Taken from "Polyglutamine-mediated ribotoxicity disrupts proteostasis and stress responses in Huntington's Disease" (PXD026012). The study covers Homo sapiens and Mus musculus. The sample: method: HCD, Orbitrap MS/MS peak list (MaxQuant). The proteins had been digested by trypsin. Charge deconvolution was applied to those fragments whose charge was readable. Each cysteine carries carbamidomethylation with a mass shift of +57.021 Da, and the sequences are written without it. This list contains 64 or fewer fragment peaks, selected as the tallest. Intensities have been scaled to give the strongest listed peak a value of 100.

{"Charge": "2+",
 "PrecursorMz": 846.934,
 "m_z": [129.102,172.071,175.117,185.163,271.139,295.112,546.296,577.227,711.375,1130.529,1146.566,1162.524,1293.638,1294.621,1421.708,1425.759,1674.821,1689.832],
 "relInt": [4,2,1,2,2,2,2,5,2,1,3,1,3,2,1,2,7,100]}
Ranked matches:
  NGVKFSASGELGNGNIK selected as M+1, fair
  DGVKFSASGELGNGNIK, speculative
More than one sequence is compatible with the scan.
Peak assignments, assuming the first:
y1-18	129.102
y13	1293.638
y12	1146.566
b2	172.071
b3	271.139
y14(2+)	711.375
b5	546.296
y14	1421.708
b12-17	1130.529